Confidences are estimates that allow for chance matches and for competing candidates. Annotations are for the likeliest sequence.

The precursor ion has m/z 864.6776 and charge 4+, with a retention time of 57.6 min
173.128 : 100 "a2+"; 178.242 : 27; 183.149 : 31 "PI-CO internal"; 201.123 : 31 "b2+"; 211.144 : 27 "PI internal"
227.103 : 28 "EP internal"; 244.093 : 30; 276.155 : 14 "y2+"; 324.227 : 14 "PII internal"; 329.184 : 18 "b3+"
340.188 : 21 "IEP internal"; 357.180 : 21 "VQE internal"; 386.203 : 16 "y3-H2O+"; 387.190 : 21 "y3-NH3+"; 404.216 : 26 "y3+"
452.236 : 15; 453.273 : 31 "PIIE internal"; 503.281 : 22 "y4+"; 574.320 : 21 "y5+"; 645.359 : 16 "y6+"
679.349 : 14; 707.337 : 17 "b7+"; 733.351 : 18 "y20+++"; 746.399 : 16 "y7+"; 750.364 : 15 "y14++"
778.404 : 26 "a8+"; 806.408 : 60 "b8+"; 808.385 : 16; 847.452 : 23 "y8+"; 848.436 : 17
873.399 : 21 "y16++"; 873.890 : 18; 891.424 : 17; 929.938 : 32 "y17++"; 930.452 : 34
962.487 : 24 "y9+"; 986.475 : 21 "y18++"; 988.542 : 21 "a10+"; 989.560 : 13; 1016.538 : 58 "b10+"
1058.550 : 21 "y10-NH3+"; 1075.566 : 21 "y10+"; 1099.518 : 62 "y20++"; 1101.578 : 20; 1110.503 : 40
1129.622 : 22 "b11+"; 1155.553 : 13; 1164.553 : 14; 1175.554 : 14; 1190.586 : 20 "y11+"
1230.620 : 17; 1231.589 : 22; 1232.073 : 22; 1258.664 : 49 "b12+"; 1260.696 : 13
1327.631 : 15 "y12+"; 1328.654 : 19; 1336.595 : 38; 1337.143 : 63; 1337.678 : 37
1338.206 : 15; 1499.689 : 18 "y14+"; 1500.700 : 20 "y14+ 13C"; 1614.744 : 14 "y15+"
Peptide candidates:
1) TVQDAGLVPIIEPEILMDGDHDIDTTAAVQEK, carrying a sodium ion in place of a proton (+21.982 Da) at an undetermined site (prob. 0.90)
Neutral mass: 3454.681 Da

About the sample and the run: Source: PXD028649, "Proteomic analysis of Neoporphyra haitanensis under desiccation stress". Sample source (organism): Pyropia haitanensis. Sample details: material: thalli; treatment: desiccation to 5% relative water content. enzyme=trypsin. Instrument: Orbitrap Fusion Lumos, HCD.